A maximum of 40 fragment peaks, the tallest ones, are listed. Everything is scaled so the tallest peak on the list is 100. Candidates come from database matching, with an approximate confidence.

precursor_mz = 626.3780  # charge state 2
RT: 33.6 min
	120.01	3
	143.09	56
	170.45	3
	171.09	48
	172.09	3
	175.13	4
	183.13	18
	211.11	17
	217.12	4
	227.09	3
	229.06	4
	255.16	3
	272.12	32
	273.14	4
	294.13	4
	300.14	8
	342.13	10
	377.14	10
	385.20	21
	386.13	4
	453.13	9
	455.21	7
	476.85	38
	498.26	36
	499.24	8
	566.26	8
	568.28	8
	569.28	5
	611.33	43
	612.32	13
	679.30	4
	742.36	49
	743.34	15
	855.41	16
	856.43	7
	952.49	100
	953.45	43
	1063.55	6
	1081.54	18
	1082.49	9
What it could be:
1. AVEPLMLLIPR, probability 99%
Modifications: none | Chemical formula: C58H102N14O14S | Calculated mass: 1250.7421 Da | Precursor error: -0.5 ppm | Backbone bonds with an ion: 8 of 10 | Protein match: Histone-lysine N-methyltransferase SETD1 (Set1, Q5LJZ2)
Peak assignments: 143.09 a2 | 171.09 b2 | 175.13 y1 | 255.16 y2-NH3 | 272.12 y2 or a3 | 300.14 b3 | 385.20 y3 | 386.13 y3 isotope | 476.85 y8++ | 498.26 y4 | 499.24 y4 isotope | 611.33 y5 | 612.32 y5 isotope | 742.36 y6 | 743.34 y6 isotope | 855.41 y7 | 856.43 y7 isotope | 952.49 y8 | 953.45 y8 isotope | 1063.55 y9-H2O | 1081.54 y9 | 1082.49 y9 isotope

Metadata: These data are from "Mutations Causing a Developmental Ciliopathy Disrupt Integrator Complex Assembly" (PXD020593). The study covers Drosophila melanogaster and Homo sapiens. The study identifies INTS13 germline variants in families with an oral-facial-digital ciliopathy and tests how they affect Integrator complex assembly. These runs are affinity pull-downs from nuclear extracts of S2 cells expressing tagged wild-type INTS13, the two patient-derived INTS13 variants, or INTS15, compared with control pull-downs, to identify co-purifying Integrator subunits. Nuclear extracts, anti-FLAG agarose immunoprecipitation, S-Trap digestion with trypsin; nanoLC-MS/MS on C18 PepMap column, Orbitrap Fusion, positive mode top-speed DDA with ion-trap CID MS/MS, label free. Digestion protease: trypsin. MS/MS acquired on Orbitrap Fusion. Fragments were measured at unit resolution, so match them within 0.5 m/z.